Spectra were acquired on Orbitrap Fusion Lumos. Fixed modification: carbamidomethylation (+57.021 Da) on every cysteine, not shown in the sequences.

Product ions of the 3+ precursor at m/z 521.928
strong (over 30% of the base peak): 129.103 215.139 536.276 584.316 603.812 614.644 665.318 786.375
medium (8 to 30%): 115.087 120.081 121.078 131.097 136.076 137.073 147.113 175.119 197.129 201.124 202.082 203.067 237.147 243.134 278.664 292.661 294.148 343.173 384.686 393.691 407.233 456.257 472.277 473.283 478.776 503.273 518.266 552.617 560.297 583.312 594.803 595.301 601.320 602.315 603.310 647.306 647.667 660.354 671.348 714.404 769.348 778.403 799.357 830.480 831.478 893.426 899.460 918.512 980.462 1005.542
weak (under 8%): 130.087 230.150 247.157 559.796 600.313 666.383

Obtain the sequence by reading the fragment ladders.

The neutral mass of the precursor (m/z 521.928, 3+) is 1562.762 Da.

Series: y; read from: C-terminus; start: water plus a proton (19.018):
y1 147.113: +128.095 = K
y2 294.148: +147.035 = M(+15.99)
y3 407.233: +113.085 = L/I
y4 536.276: +129.043 = E
y5 665.318: +129.042 = E
y6 778.403: +113.085 = L/I
y7 893.426: +115.023 = D
y8 980.462: +87.036 = S
The whole peptide (MH+) lies 583.31 above the last y ion, matching an unresolved gap

The b ladder begins at 1.007 (a proton) and is read from the N-terminus:
b? 343.173: +342.166 = a mass that would fit R + W
b? 456.257: +113.084 = L/I
b? 584.316: +128.059 = Q
b? 671.348: +87.032 = S
b? 786.375: +115.027 = D
b? 899.460: +113.085 = L/I

That gives <gap 342.166>LQSDLEELM(ox)K; these steps do not settle the rest. L = Leu or Ile.

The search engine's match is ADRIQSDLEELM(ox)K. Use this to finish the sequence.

342.166 = ADR (calculated 342.165)
Its calculated mass is 1562.761 Da, and the precursor gives 1562.762.

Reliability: confident, 99%
Peak annotations: 129.103 (y1-H2O), 130.087 (y1-NH3), 147.113 (y1), 203.067 (int(SD)), 215.139 (int(LE-CO)), 230.150 (y2-CH4SO), 243.134 (int(LE)), 292.661 (b5++), 294.148 (y2), 343.173 (b3), 384.686 (b7-H2O++), 393.691 (b7++), 407.233 (y3), 456.257 (b4), 472.277 (y4-CH4SO), 518.266 (y4-H2O), 536.276 (y4), 584.316 (b5), 601.320 (y5-CH4SO), 602.315 (y5-CH4SO M+1), 647.306 (y5-H2O), 665.318 (y5), 671.348 (b6), 714.404 (y6-CH4SO), 769.348 (b7-NH3), 778.403 (y6), 786.375 (b7), 893.426 (y7), 899.460 (b8), 980.462 (y8)